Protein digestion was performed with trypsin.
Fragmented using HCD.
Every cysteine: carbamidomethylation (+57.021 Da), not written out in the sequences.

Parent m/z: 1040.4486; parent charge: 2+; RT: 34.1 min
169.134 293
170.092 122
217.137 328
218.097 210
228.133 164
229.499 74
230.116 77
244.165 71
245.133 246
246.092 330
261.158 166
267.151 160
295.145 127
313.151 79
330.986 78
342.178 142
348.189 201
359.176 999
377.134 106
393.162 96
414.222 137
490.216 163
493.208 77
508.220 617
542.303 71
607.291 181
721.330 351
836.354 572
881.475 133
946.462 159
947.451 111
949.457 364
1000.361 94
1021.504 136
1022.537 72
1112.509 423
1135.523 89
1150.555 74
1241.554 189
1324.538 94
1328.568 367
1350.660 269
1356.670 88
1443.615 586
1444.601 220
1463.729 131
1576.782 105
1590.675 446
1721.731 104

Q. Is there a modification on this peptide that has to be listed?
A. No modifications to list.

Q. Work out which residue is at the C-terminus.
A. K = lysine.

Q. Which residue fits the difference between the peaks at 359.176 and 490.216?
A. Taking the difference yields 131.040, in agreement with methionine (M), residue mass 131.040.

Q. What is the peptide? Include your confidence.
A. LMNMFDSEYIDNVCSNK
Match confidence: 0.99

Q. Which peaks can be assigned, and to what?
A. {"y2 +NK": 261.16, "y3 +S": 348.19, "y4 +C": 508.22, "y5 +V": 607.29, "y6 +N": 721.33, "y7 +D": 836.35, "y8 +I": 949.46, "y9 +Y": 1112.51, "y10 +E": 1241.55, "y11 +S": 1328.57, "y12 +D": 1443.62, "y13 +F": 1590.68, "y14 +M": 1721.73, "b2 +LM": 245.13, "b3 +N": 359.18, "b4 +M": 490.22, "a2": 217.14, "internal MN-CO": 218.10, "internal MN": 246.09, "internal MNM": 377.13, "internal NMF": 393.16}